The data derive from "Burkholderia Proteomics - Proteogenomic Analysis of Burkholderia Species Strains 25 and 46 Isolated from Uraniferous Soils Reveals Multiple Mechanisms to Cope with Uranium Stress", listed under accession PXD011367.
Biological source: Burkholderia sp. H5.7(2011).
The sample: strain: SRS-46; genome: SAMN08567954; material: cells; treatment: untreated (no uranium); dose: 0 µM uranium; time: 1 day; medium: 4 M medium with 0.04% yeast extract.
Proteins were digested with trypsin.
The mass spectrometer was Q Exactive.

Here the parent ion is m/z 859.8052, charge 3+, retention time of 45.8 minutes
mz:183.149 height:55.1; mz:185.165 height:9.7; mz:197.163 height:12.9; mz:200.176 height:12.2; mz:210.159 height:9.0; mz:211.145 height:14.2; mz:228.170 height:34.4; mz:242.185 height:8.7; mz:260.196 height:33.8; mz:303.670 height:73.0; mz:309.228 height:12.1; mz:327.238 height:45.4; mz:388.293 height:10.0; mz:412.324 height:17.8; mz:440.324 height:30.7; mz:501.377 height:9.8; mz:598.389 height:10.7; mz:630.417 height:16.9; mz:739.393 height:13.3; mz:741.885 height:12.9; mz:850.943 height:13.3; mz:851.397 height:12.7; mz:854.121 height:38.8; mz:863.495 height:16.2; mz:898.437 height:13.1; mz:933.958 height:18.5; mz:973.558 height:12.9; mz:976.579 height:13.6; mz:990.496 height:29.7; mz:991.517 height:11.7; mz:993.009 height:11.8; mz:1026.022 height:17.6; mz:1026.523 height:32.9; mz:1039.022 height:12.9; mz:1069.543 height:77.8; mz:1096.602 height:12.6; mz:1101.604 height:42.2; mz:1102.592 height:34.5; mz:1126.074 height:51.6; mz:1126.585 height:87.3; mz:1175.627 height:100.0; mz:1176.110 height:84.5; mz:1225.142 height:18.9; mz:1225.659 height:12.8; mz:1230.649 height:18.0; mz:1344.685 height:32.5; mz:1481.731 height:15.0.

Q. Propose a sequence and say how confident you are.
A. KVVLSAIANAEHNEGADIDELKIK (0.99)

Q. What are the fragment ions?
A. 200.176 -> a2; 210.159 -> b2-H2O; 211.145 -> b2-NH3; 228.170 -> b2; 242.185 -> y2-H2O; 260.196 -> y2; 309.228 -> b3-H2O; 327.238 -> b3; 388.293 -> y3; 412.324 -> a4; 440.324 -> b4; 501.377 -> y4; 598.389 -> b6; 630.417 -> y5; 854.121 -> prec-NH3+++; 898.437 -> y16++; 933.958 -> y17++; 973.558 -> y8; 990.496 -> y18++; 1026.022 -> y19++; 1026.523 -> y19++ isotope; 1039.022 -> b20++; 1069.543 -> y20++; 1101.604 -> y10; 1126.074 -> y21++; 1126.585 -> y21++ isotope; 1175.627 -> y22++; 1225.142 -> y23++; 1230.649 -> y11; 1344.685 -> y12; 1481.731 -> y13

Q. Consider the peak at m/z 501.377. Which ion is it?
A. m/z 501.377 = y4; the last 4 residues (LKIK), charge 1+.

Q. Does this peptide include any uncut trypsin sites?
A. No cut occurred after K1 and K22, so the count is 2.